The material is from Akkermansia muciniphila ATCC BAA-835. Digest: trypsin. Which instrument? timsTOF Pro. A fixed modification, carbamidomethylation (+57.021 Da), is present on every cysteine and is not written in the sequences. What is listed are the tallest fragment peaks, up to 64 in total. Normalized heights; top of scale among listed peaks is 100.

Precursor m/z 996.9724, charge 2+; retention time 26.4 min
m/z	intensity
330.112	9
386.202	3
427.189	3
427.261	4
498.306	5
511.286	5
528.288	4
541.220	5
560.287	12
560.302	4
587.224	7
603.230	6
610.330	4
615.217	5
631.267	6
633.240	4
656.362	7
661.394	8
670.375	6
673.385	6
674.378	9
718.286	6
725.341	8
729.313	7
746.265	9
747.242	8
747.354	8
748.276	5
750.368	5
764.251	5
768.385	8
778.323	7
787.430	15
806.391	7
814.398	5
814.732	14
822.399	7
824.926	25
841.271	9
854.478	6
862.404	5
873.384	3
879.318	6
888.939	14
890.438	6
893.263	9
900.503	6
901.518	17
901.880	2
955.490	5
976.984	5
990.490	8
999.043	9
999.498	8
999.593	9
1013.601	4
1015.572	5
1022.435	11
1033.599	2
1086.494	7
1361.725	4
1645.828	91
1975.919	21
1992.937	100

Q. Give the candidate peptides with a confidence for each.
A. ESMPGMMDTILNLGLNEK [0.99]

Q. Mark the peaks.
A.
- 1992.937: p
- 1645.828: y15
- 787.430: y7
- 888.939: y16^2
- 330.112: b3-H2O
- 746.265: b7-H2O
- 656.362: y6-NH3
- 900.503: y8
- 879.318: b8
- 673.385: y6
- 814.398: y15-H2O^2
- 498.306: y9-H2O^2
- 615.217: b6-H2O
- 633.240: b6
- 1013.601: y9
- 560.302: y5

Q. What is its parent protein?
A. Pyruvate, phosphate dikinase (Amuc_1974, B2UNS1), residues 113 to 130.

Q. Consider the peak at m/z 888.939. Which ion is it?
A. At m/z 888.939 the ion is y16^2, which denotes the last 16 residues (MPGMMDTILNLGLNEK), charge 2+.

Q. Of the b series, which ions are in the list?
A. b6 and b8.

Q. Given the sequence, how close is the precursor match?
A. The computed m/z is 996.9756; the error is therefore -3.2 ppm.